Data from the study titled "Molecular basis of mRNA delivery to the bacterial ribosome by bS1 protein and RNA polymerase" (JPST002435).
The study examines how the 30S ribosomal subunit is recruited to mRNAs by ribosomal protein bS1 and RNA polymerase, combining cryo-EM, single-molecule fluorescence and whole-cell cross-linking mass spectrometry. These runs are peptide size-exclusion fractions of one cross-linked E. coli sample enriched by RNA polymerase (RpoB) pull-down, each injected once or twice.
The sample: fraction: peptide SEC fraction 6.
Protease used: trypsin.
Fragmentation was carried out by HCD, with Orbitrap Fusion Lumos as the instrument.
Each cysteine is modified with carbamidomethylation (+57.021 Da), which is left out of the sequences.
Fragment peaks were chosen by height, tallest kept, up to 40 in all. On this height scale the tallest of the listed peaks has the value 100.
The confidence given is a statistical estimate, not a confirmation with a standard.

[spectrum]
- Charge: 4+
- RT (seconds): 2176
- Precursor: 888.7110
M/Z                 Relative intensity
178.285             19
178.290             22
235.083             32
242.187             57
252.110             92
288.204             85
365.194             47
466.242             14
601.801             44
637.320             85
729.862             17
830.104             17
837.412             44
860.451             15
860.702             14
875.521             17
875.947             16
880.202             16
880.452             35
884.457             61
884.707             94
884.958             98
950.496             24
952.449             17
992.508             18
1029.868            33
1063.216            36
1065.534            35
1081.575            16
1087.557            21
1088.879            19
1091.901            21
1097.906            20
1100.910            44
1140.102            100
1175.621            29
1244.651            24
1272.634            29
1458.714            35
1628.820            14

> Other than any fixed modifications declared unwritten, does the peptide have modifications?
No.

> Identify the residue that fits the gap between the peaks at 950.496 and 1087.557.
The peaks are 137.061 apart, matching histidine (H) with residue mass 137.059.

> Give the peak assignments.
235.08 -> b2-NH3 | 252.11 -> b2 | 288.20 -> y2 | 365.19 -> b3 | 466.24 -> b4 | 601.80 -> b11 2+ | 729.86 -> y12 2+ | 837.41 -> y7 | 884.46 -> p-NH3 4+ | 884.71 -> p-NH3 4+ isotope | 884.96 -> p-NH3 4+ 2nd isotope | 950.50 -> y8 | 952.45 -> b9 | 992.51 -> y18 2+ | 1063.22 -> y30 3+ | 1065.53 -> b10 | 1087.56 -> y9 | 1088.88 -> b31 3+ | 1100.91 -> y31 3+ | 1140.10 -> y21 2+ | 1175.62 -> y22 2+ | 1272.63 -> y11 | 1458.71 -> y12 | 1628.82 -> y14

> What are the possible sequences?
NHLTGETQALHAPVVVNAAGIWGQHIAEYADLR [99%]

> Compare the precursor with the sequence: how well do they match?
The theoretical value, m/z 888.7090, yields a relative error of +2.2 ppm.

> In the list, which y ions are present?
y2, y7, y8, y9, y11, y12, y14, y18, y21, y22, y30 and y31.

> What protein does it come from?
Anaerobic glycerol-3-phosphate dehydrogenase subunit A (glpA, P0A9C1), residues 191 to 223.

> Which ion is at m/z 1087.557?
The m/z 1087.557 peak is y9, meaning the last 9 residues (HIAEYADLR), charge 1+.